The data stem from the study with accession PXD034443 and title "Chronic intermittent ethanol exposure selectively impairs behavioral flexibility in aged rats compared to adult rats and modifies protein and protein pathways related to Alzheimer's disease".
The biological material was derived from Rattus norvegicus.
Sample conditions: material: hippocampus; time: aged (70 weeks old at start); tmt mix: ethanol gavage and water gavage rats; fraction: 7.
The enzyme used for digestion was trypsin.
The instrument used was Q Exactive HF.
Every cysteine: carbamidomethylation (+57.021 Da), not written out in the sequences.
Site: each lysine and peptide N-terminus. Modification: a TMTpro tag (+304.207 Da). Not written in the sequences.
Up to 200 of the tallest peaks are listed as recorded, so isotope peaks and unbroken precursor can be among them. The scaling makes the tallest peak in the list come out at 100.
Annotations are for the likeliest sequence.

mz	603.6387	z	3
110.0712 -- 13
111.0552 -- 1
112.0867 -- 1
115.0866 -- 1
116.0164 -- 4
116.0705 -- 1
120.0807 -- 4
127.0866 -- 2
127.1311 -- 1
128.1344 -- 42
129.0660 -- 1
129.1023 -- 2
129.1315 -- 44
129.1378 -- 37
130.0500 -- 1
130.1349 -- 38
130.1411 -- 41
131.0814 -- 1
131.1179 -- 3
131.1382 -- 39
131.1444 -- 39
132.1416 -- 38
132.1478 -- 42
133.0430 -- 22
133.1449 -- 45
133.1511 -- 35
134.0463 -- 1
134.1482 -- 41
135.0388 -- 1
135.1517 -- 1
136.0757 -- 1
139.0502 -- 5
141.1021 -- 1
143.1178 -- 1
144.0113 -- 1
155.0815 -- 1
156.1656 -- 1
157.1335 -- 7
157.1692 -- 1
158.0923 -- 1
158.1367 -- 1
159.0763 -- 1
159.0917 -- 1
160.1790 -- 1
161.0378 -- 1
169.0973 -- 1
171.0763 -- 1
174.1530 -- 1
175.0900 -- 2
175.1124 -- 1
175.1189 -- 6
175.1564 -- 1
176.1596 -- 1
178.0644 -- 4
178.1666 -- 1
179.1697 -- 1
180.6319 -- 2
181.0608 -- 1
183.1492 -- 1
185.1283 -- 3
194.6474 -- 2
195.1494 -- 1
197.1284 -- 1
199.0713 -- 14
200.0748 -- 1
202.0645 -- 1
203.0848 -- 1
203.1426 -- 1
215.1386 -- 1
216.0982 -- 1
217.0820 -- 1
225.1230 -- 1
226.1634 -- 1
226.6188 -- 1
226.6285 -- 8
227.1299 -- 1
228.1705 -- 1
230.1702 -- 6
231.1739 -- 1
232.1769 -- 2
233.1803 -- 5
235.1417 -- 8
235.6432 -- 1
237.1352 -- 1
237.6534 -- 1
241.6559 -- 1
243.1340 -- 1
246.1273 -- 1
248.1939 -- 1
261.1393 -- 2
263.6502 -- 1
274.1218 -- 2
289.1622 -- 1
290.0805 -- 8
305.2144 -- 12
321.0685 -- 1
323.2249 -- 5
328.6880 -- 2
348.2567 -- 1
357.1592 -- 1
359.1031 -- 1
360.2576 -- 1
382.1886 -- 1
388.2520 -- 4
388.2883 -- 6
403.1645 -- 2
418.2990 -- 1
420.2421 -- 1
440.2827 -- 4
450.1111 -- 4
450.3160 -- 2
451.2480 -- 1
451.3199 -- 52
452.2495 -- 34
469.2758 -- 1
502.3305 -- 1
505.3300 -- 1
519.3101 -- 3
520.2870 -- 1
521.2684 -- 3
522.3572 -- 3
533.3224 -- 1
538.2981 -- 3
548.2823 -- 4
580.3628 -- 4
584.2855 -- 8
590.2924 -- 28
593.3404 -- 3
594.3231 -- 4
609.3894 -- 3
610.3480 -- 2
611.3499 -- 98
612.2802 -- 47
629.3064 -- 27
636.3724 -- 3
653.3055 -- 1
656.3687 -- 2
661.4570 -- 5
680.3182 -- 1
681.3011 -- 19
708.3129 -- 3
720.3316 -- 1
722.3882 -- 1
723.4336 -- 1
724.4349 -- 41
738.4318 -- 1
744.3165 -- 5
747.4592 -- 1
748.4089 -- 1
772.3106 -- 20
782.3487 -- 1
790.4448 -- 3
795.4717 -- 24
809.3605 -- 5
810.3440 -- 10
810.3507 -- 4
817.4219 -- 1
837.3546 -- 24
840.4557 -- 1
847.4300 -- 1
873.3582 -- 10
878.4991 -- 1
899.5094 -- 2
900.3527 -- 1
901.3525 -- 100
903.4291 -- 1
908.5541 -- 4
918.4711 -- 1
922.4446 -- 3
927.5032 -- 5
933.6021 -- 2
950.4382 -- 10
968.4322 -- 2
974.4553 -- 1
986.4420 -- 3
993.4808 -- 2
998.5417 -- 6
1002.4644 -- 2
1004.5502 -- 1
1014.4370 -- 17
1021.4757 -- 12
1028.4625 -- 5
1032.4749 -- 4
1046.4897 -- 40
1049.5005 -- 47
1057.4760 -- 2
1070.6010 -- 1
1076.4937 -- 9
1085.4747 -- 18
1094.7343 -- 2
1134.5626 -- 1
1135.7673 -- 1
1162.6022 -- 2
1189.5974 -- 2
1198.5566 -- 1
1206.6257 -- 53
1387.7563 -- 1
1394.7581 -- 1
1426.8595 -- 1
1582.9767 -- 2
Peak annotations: y1 +K at 451.3199, y1^2 at 226.1634, y2 +C at 611.3499, y3 +L at 724.4349, y4 +A at 795.4717, y5 +L at 908.5541, b1 +M(ox) at 452.2495, b2 +C at 612.2802, b3 +C at 772.3106, b4 +E at 901.3525, b5 +L at 1014.4370, b6 +A at 1085.4747, b7 +L at 1198.5566, y2-18 at 593.3404, y2-17 at 594.3231, b2-64 at 548.2823, b3-64 at 708.3129, b4-64 at 837.3546, b5-64 at 950.4382, b6-64 at 1021.4757, b7-64 at 1134.5626, a2 at 584.2855, a3 at 744.3165, a4 at 873.3582, a5 at 986.4420, a6 at 1057.4760, internal LA-28 at 157.1335, internal LA at 185.1283, internal EL-28 at 215.1386, internal EL-18 at 225.1230, internal EL at 243.1340, internal LC-28 at 246.1273, internal LC at 274.1218, internal CE at 290.0805, internal CC at 321.0685, internal CEL at 403.1645, internal CCE at 450.1111, immonium C(cam) at 133.0430, tag ion at 305.2144, reporter at 127.1311, reporter at 128.1344, reporter at 129.1315, reporter at 129.1378, reporter at 130.1349, reporter at 130.1411, reporter at 131.1382, reporter at 131.1444, reporter at 132.1416, reporter at 132.1478, reporter at 133.1449, reporter at 133.1511, reporter at 134.1482, reporter at 135.1517, immonium C(cam) iso1 at 134.0463, internal LA-28 iso1 at 158.1367
Best hit: M(ox)CCELALCK
Est. probability: 0.99
Calculated mass: 1807.8950 Da; Precursor error: -0.4 ppm; Matched intensity: 69%; Bond coverage: 8 of 8; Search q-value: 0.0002; Observed mass: 1807.894 Da; Stretches of unproven order: none